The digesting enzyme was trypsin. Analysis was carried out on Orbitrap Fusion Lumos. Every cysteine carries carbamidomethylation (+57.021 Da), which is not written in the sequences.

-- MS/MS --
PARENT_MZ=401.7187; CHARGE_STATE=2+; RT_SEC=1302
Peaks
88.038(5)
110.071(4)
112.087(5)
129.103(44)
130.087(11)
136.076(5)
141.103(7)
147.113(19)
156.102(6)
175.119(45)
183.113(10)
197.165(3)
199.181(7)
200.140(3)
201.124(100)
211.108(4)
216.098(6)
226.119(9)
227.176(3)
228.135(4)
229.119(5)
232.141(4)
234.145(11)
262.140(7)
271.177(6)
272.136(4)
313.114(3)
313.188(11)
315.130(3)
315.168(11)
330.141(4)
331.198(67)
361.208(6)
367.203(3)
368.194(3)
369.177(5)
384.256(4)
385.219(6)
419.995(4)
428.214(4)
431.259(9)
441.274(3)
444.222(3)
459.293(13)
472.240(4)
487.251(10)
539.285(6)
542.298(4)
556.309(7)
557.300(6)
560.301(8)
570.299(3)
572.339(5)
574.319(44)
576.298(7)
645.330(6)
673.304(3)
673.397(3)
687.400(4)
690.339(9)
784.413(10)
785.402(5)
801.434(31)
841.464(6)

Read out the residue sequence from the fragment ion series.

The precursor, m/z 401.7187 with charge state 2+, has neutral mass 801.423 Da.

Start at 19.018 (water plus a proton) and follow the y series from the C-terminus:
y1 147.113: +128.095 = K
y2 234.145: +87.032 = S
y3 331.198: +97.053 = P
y4 459.293: +128.095 = K
y5 574.319: +115.026 = D
y6 687.400: +113.081 = L/I
Remaining mass between the last y ion and MH+: 115.03 = D

Here is the b series, read from the N-terminus and starting from a proton (1.007):
b2 229.119: +228.112 = a gap that could be D + L/I, or E + V, or M + P
b4 472.240: +243.121 = a gap that could be D + K, or R + S
From the last b ion to the whole peptide (MH+, less water): 312.18 = a gap of unknown composition

Matched to DIDKPSK, 801.423 Da calc. Telling L from I takes more than these masses.

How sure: very strong, 99%
Interpreted peaks: 88.04 -> a1; 129.10 -> y1-H2O; 130.09 -> y1-NH3; 147.11 -> y1; 201.12 -> a2; 211.11 -> b2-H2O; 229.12 -> b2; 234.15 -> y2; 313.19 -> y3-H2O; 331.20 -> y3; 428.21 -> DKPS internal; 459.29 -> y4; 472.24 -> b4; 556.31 -> y5-H2O; 574.32 -> y5; 687.40 -> y6